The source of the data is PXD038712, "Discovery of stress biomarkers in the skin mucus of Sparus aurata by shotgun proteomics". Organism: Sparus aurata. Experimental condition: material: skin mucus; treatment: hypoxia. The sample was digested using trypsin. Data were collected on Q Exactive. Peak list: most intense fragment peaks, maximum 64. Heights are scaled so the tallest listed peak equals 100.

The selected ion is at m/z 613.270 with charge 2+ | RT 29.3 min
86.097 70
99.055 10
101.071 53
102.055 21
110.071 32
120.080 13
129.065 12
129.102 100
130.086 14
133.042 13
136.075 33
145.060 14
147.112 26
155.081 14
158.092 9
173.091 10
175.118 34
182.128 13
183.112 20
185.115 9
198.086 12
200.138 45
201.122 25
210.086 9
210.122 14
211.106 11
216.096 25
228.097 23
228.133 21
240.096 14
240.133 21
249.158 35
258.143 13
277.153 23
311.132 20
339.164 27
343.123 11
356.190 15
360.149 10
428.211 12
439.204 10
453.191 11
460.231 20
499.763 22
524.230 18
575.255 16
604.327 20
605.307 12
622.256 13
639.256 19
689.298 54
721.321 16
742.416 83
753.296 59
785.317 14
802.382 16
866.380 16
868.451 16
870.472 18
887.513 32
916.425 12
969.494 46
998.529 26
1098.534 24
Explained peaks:
mz,ion
175.118,y1 +R
453.191,y3 +MM(+15.99)
524.230,y4 +A
639.256,y5 +D
753.296,y6 +N
866.380,y7 +I
145.060,b2 +GS
360.149,b4 +TN
158.092,y1-NH3
460.231,y4-CH4SO
575.255,y5-CH4SO
689.298,y6-CH4SO
802.382,y7-CH4SO
916.425,y8-CH4SO
228.097,b3-H2O
343.123,b4-NH3
86.097,immonium L/I
Leading candidate: GSTNINDAMM(+15.99)R
Probability correct: 0.50
Alternatives: GSTNINDAM(+15.99)MR 0.45
The peaks do not settle the modification site.
Protein match: Inter-alpha-trypsin inhibitor heavy chain H3 (ITIH3, A0A671VC43)
Location: 372-382
Precursor neutral mass: 1224.525 Da